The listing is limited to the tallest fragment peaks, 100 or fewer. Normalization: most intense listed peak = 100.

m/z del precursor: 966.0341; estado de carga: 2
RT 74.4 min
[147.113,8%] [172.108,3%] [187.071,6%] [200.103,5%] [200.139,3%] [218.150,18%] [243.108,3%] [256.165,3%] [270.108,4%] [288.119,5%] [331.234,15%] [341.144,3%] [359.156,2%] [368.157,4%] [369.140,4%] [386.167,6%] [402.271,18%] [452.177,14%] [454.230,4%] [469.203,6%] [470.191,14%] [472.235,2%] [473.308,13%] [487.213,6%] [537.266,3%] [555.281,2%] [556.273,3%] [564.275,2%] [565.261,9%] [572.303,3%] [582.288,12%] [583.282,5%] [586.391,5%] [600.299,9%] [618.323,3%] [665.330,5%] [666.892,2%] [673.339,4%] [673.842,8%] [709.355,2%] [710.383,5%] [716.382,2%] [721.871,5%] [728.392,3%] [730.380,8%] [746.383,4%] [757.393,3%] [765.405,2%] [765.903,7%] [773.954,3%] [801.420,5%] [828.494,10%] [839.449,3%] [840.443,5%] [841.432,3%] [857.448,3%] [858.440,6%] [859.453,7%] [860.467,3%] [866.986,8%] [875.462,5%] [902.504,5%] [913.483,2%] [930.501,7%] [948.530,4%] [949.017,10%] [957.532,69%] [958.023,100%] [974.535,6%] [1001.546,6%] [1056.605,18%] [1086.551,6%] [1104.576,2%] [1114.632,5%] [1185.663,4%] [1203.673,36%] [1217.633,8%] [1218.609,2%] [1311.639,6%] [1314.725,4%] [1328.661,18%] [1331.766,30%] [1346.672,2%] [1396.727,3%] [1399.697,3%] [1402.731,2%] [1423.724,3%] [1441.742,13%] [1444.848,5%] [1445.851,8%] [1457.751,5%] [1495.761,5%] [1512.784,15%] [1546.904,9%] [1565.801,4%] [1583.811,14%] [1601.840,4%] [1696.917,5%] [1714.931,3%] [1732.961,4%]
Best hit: QAGETIKFVENQLAALAK, probability 0.99
Theoretical neutral mass: 1930.0524 Da | Mass error: +0.7 ppm | Bonds covered: 14 of 17 | From protein: Triosephosphate isomerase (SMACR_02004, A0A8S8ZJU5) | Residues: 135-152 | Measured neutral mass: 1930.054 Da | Residues whose order the peaks leave open: Q1-A2, G3-E4, N11-Q12
Peak assignments:
y1 147.113
a2 172.108
GE internal 187.071
b2 200.103
y2-H2O 200.139
y2 218.150
NQ internal 243.108
LAA internal 256.165
GET-H2O internal 270.108
GET internal 288.119
y3 331.234
AGET internal 359.156
b4-H2O 368.157
b4-NH3 369.140
b4 386.167
y4 402.271
b5-H2O 469.203
b5-NH3 470.191
y5 473.308
b5 487.213
a6 572.303
b6-H2O 582.288
y6 586.391
b6 600.299
b12++ 673.339
b7-H2O 710.383
b7 728.392
b14++ 765.405
y8 828.494
b8-NH3 858.440
b8 875.462
y9 957.532
b9 974.535
y10 1056.605
b10-NH3 1086.551
y11-H2O 1185.663
y11 1203.673
y12 1331.766
b13-NH3 1441.742
y13 1444.848
y13 iso1 1445.851
b15-NH3 1583.811
y16-NH3 1714.931

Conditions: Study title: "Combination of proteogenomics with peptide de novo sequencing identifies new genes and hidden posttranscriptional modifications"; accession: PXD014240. The material is from Sordaria macrospora. Conditions of this sample: strain: R19027 (wild type); genotype: wild type; genome: PRJNA391581; material: mycelium; time: 7 days; medium: BMM liquid medium; method: trypsin digestion, pH 8. The protein sample was treated with trypsin for digestion.